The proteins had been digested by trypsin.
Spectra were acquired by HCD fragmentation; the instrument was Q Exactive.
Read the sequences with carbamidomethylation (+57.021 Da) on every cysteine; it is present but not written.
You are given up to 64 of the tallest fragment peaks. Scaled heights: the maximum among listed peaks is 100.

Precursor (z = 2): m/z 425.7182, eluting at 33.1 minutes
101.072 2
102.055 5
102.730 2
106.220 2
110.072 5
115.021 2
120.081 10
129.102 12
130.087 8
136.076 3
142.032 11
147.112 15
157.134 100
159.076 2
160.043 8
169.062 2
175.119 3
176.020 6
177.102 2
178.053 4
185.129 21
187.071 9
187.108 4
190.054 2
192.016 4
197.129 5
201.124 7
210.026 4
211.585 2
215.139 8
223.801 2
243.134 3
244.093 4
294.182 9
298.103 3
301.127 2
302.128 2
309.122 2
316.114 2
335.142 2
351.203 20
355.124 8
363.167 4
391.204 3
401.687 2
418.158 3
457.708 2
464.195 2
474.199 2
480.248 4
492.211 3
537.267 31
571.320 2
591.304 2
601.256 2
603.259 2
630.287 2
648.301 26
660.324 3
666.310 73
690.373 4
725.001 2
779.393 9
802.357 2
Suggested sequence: ALEGEGFK (0.99)
Calculated monoisotopic mass: 849.4232 Da
Precursor mass error: -1.6 ppm
Bond coverage: 7 of 7
Neutral mass: 849.422 Da
Peak annotations:
ion	m/z
imm. E	102.055
imm. F	120.081
y1-H2O+	129.102
y1-NH3+	130.087
y1+	147.112
a2+	157.134
EG-CO internal	159.076
EG-H2O internal	169.062
b2+	185.129
EG internal	187.071
LE-CO internal	215.139
LE internal	243.134
GEG internal	244.093
y2+	294.182
EGE-H2O internal	298.103
EGE internal	316.114
y3+	351.203
y4+	480.248
y5+	537.267
y6-H2O+	648.301
y6+	666.310
y7+	779.393